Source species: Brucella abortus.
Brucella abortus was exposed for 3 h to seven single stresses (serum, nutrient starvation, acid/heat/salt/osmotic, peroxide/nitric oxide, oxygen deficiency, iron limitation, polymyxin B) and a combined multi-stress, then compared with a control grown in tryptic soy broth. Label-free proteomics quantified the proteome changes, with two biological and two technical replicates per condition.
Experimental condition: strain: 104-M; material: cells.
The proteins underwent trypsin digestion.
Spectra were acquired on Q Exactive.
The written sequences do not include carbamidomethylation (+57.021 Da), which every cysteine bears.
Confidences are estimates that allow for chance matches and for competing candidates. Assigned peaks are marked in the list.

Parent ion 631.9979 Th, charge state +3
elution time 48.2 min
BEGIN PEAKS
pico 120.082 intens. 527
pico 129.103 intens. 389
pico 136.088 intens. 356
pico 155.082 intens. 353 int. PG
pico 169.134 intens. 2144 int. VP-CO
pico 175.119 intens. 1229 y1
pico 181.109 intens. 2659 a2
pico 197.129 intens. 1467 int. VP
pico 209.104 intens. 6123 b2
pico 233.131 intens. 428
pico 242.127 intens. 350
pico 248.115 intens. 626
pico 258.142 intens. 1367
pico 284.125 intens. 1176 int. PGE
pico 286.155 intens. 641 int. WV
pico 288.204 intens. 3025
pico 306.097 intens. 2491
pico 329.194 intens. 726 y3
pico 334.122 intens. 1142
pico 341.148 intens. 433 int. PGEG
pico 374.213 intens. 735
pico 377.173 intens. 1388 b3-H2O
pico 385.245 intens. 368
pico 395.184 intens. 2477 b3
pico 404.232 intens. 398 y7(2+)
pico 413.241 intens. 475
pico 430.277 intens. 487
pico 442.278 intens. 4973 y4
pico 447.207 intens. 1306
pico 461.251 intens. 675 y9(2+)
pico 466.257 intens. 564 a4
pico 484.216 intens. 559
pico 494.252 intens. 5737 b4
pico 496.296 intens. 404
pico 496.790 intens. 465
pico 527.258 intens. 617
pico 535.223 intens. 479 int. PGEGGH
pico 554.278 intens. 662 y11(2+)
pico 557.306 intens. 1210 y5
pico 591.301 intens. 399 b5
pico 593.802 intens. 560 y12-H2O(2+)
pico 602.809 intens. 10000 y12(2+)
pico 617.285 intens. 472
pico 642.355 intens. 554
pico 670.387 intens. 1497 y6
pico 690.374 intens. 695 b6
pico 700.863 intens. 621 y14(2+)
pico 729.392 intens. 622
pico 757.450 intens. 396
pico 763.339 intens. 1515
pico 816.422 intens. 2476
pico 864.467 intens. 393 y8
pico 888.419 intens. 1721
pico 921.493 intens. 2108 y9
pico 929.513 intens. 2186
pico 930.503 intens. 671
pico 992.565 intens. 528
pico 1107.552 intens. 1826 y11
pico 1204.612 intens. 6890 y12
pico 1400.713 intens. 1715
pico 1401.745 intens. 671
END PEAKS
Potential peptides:
1. HAWVPVPGEGGHIDIGPR: almost certain, 99%
Modified residues: none; Elemental formula: C86H128N26O23; Theoretical neutral mass: 1892.9646 Da; Error: +3.9 ppm; Intensity explained: 67%; Protein: Glucokinase (glk, P0CB37); Residues: 160-177; Taxon: Brucella abortus; Stretches of unproven order: H1-A2, G8-E9, G16-P17